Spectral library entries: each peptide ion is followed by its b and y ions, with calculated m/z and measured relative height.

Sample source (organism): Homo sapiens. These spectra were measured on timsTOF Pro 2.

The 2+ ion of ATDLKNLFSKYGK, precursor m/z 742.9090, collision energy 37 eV
204.134 / 614 y2
288.119 / 1000 b3
367.198 / 795 y3
401.203 / 398 b4
495.293 / 133 y4
582.325 / 133 y5
643.341 / 253 b6
756.425 / 120 b7
842.477 / 313 y7
903.493 / 301 b8
956.520 / 614 y8
990.525 / 277 b9
1084.615 / 361 y9
1197.699 / 133 y10

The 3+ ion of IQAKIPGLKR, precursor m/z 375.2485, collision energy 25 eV
285.690 / 278 y5(2+)
303.214 / 141 y2
313.187 / 52 b3
354.724 / 236 b7(2+)
406.279 / 236 y7(2+)
416.298 / 58 y3
473.319 / 131 y4
554.366 / 330 b5
570.372 / 1000 y5
683.456 / 288 y6
811.551 / 162 y7

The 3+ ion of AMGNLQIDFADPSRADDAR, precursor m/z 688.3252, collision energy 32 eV
374.149 / 407 b4
444.220 / 441 y8(2+)
501.734 / 186 y9(2+)
610.786 / 1000 y11(2+)
615.292 / 695 b6
668.300 / 390 y12(2+)
724.842 / 949 y13(2+)
728.376 / 169 b7
788.871 / 627 y14(2+)
930.945 / 576 y17(2+)

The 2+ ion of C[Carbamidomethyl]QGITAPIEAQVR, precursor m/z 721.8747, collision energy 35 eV
274.187 / 494 y2
289.096 / 681 b2
346.118 / 1000 b3
459.202 / 934 b4
473.283 / 417 y4
560.250 / 527 b5
602.326 / 396 y5
631.287 / 253 b6
715.410 / 571 y6
728.340 / 110 b7
812.462 / 604 y7
883.500 / 505 y8
970.466 / 472 b9
984.547 / 725 y9
1041.503 / 561 b10
1097.631 / 121 y10
1154.653 / 110 y11

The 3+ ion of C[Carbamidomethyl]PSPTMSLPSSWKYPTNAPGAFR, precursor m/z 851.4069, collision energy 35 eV
345.123 / 1000 b3
465.743 / 654 y9(2+)
547.275 / 789 y10(2+)
547.299 / 192 y5
618.336 / 442 y6
704.362 / 789 y12(2+)
811.871 / 865 b14(2+)
839.920 / 750 y15(2+)
860.397 / 961 b15(2+)
874.380 / 596 b8
896.462 / 808 y16(2+)
930.479 / 250 y9
1056.023 / 250 y19(2+)
1093.542 / 461 y10
1104.549 / 577 y20(2+)
1148.065 / 442 y21(2+)
1196.591 / 1000 y22(2+)
1331.576 / 500 b12

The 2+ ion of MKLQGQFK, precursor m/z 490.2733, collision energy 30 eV
260.143 / 670 b2
294.181 / 648 y2
373.227 / 682 b3
479.261 / 523 y4
501.285 / 136 b4
607.320 / 420 y5
686.365 / 705 b6
720.404 / 1000 y6
833.434 / 466 b7
848.499 / 545 y7

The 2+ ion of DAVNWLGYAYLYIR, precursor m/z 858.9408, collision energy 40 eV
586.262 / 645 b5
699.346 / 222 b6
727.414 / 711 y5
798.451 / 711 y6
919.431 / 222 b8
961.514 / 222 y7
1018.536 / 467 y8
1131.620 / 1000 y9

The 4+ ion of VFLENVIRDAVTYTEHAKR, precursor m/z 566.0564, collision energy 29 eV
247.144 / 727 b2
256.159 / 303 y4(2+)
371.204 / 202 y6(2+)
374.251 / 626 y3
452.735 / 1000 y7(2+)
503.259 / 374 y8(2+)
511.310 / 565 y4
640.353 / 556 y5
741.400 / 838 y6
829.952 / 101 y14(2+)
886.974 / 465 y15(2+)
904.464 / 565 y7
951.495 / 414 y16(2+)
1005.511 / 606 y8
1008.037 / 121 y17(2+)
1157.631 / 121 b10
1290.644 / 202 y11

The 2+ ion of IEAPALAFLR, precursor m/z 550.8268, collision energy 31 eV
243.134 / 642 b2
314.171 / 975 b3
435.271 / 136 y3
506.309 / 1000 y4
595.345 / 284 b6
619.393 / 580 y5
690.430 / 679 y6
787.482 / 852 y7
858.520 / 531 y8
987.562 / 506 y9